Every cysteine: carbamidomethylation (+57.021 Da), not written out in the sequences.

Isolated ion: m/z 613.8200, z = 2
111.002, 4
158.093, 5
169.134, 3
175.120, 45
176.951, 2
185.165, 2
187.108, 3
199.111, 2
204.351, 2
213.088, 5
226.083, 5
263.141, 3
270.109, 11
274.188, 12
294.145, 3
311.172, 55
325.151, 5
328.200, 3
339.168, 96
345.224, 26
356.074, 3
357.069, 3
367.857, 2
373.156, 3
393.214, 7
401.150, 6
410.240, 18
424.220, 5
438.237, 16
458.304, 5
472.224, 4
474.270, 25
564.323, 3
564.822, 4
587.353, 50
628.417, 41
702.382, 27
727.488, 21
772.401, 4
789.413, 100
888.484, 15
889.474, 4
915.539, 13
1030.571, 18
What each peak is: 175.120 (y1) | 274.188 (y2) | 345.224 (y3) | 474.270 (y4) | 587.353 (y5) | 702.382 (y6) | 789.413 (y7) | 888.484 (y8) | 226.083 (b2) | 339.168 (b3) | 438.237 (b4) | 158.093 (y1-17) | 328.200 (y3-17) | 311.172 (a3) | 410.240 (a4) | 187.108 (int VS)
Assignment: [Gln->pyro-Glu]-QNLVSDIEAVR
ID confidence: good, 90%
Calculated mass: 1225.6303 Da; Matched intensity: 73%; Order not fixed by the main ion series: Q1-N2

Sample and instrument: The sample derives from Homo sapiens. Fragmentation was done with HCD.